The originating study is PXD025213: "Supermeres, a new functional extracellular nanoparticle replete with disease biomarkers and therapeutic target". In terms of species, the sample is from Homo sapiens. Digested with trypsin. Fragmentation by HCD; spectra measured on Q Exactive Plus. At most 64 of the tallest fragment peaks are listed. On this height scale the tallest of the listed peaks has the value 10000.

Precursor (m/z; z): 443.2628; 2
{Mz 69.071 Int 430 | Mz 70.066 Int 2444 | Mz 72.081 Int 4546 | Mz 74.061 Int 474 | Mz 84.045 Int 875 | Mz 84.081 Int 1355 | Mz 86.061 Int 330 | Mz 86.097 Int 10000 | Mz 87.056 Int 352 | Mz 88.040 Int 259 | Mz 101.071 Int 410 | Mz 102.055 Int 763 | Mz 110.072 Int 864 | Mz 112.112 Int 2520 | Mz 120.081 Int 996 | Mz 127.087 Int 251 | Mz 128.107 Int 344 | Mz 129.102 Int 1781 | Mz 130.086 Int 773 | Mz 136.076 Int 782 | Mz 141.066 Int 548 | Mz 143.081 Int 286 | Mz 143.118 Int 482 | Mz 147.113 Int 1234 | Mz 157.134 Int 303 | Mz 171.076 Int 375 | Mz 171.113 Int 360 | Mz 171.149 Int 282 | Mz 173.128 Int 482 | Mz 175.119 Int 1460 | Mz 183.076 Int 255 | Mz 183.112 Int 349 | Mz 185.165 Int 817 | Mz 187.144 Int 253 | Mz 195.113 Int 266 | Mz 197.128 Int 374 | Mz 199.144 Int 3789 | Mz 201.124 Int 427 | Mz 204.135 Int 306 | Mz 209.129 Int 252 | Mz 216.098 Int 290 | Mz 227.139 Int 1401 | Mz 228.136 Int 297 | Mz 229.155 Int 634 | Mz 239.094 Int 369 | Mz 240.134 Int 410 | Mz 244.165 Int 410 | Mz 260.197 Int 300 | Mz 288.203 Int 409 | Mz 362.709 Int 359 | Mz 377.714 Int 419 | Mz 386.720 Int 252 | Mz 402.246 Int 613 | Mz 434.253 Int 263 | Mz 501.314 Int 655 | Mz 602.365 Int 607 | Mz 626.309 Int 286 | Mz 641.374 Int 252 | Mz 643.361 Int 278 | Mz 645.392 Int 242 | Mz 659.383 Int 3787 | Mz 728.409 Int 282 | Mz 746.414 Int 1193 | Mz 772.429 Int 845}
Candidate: [+26.0157]-ISGTVNIR - favoured, 75%
Marked peaks: 72.081 -> imm V | 74.061 -> imm T | 86.097 -> imm L/I | 87.056 -> imm N | 112.112 -> a1 | 173.128 -> TV-CO internal | 175.119 -> y1 | 183.112 -> TV-H2O internal | 199.144 -> a2 | 201.124 -> TV internal | 209.129 -> b2-H2O | 227.139 -> b2 | 228.136 -> NI internal | 288.203 -> y2 | 402.246 -> y3 | 434.253 -> prec-H2O++ | 501.314 -> y4 | 602.365 -> y5 | 641.374 -> y6-H2O | 659.383 -> y6 | 728.409 -> y7-H2O | 746.414 -> y7